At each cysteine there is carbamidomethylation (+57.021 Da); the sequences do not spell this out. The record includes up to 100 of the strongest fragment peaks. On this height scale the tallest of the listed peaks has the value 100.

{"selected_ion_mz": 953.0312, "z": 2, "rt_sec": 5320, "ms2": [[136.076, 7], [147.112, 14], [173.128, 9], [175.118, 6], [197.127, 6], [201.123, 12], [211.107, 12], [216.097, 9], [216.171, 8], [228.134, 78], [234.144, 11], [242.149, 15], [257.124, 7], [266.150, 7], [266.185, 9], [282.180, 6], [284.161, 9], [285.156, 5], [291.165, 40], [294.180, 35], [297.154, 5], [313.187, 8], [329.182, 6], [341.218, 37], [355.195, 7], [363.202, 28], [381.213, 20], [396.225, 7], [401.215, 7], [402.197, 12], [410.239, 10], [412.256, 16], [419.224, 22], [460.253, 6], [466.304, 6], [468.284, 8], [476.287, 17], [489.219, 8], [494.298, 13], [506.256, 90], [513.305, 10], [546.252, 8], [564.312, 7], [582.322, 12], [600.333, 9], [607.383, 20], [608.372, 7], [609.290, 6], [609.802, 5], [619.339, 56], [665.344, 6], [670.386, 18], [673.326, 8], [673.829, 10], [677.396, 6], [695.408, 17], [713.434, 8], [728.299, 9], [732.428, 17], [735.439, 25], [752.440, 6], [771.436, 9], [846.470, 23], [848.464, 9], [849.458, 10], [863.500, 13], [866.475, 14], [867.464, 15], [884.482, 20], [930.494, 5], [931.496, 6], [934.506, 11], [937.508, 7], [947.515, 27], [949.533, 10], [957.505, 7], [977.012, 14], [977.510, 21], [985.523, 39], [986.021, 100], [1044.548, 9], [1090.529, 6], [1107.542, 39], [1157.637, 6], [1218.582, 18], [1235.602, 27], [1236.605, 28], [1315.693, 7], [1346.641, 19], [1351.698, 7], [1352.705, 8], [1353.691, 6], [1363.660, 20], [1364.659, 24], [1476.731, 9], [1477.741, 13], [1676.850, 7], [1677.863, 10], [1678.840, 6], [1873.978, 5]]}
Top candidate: VIYTLSALSWTPIAQNK
Posterior probability: 0.90
Mods: none; Formula: C89H141N21O25; Matched intensity: 6%; Cleavages seen: 9 of 16; Protein: Proto-oncogene vav (Vav1, P27870); Organism: Mus musculus; Measured neutral mass: 1904.048 Da
Fragment ions:
| m/z | ion |
|---|---|
| 670.386 | y6 |
| 147.112 | y1 |
| 1044.548 | y9 |
| 771.436 | y7 |
| 136.076 | immonium Y |
| 1315.693 | y12 |
| 957.505 | y8 |
| 460.253 | y4 |
| 677.396 | b6 |
| 1157.637 | y10 |
Probable co-eluting peptide: VQLATSIGNPPVSLLQQCTNILSQGSK (3+, m/z 951.84): b2 228.134, y2 234.144, y3 291.165, b3 341.218, b4 412.256, y4 419.224, y5 506.256, b5 513.305, b6 600.333, y6 619.339, y7 732.428, y8 846.470, b9 884.482, y9 947.515, y10 1107.542, y11 1235.602, y12 1363.660

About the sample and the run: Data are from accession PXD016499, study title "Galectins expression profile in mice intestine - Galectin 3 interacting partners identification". Sample from Mus musculus. The sample: strain: C57BL/6; material: jejunum enterocytes. Proteins were digested with trypsin. Method used for fragmentation: HCD.